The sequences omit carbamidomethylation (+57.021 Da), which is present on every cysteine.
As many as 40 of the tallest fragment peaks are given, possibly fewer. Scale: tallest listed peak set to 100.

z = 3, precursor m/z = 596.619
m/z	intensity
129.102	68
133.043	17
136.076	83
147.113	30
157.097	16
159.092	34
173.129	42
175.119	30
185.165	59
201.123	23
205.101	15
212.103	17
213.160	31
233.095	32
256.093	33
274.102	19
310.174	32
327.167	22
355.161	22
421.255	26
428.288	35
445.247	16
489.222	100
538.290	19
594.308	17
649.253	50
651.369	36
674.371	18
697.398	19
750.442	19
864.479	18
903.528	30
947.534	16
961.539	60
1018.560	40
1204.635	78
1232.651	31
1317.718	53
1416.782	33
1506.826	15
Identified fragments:
y1 +R 175.119
y4 +PGC 489.222
y5 +C 649.253
imm. C(cam) 133.043
imm. Y 136.076
First choice: VSIALYYESLCPGCR (60%)
Measured neutral mass: 1786.835 Da

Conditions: Biological source: Nematostella vectensis. Protein digestion was performed with trypsin. Note that the instrument was Q Exactive. Fragment m/z values are singly charged equivalents where a charge could be assigned, and as recorded otherwise.